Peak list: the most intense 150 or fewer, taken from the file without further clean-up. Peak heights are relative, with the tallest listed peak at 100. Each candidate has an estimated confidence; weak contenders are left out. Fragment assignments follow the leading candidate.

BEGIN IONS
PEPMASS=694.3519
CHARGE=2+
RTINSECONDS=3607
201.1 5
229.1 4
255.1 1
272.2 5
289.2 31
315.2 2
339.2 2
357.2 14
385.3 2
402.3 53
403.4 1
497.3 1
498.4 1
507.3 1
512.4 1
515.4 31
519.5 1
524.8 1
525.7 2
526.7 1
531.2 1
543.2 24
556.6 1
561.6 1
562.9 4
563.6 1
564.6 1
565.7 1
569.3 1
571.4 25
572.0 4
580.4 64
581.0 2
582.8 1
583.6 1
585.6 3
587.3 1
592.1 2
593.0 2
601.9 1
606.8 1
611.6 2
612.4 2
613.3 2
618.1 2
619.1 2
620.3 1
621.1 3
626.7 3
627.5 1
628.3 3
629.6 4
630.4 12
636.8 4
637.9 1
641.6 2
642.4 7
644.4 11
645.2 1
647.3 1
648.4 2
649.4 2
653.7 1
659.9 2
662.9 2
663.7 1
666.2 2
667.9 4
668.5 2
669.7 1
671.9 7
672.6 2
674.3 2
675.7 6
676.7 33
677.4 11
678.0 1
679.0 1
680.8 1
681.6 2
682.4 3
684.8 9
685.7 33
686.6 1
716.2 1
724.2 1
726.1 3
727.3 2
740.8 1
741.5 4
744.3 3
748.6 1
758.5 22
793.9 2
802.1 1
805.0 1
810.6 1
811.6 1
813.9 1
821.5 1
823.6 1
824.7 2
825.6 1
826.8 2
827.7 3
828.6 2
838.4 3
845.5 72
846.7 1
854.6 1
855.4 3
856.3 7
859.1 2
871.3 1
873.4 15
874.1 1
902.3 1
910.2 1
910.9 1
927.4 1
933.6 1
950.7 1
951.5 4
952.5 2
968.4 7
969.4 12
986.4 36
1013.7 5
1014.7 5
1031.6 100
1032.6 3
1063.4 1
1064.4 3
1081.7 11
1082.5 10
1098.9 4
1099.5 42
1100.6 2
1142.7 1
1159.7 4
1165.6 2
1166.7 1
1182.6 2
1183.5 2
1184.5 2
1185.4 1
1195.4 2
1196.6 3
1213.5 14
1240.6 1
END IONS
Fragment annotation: y2 at 289.2; y3 at 402.3; y4 at 515.4; y5 at 644.4; y6 at 758.5; y7 at 845.5; y8 at 1031.6; y9 at 1159.7; y9^2+ at 580.4; b2 at 229.1; b3 at 357.2; b4 at 543.2; b5 at 630.4; b6 at 744.3; b7 at 873.4; b8 at 986.4; b9 at 1099.5; b10 at 1213.5; y2-NH3 at 272.2; y3-NH3 at 385.3; y6-NH3 at 741.5; y8-H2O at 1013.7; y9-H2O^2+ at 571.4; b5-H2O at 612.4; b7-H2O at 855.4; b8-H2O at 968.4; b8-NH3 at 969.4; b9-H2O at 1081.7; b10-NH3 at 1196.6; a2 at 201.1; precursor-H2O^2+ at 685.7; y3 M+1 at 403.4; y7 M+1 at 846.7; y8 M+1 at 1032.6; b9 M+1 at 1100.6
Assignment: DLQWSNEIINR (confident)
Modified residues: none; Molecular formula: C60H94N18O20; Calculated mass: 1386.6892 Da; Intensity explained: 71%; Bonds covered: 9 of 10; Observed mass: 1386.689 Da; Order not shown by the fragments: D1-L2

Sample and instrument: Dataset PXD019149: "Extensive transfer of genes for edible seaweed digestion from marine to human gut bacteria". Organism of origin: Bacteroides thetaiotaomicron. Experimental condition: strain: 3731. Peptides were generated by digestion with trypsin. Instrument = LTQ Orbitrap Classic; fragmentation = CID. Fragment m/z values are accurate only to about 0.5.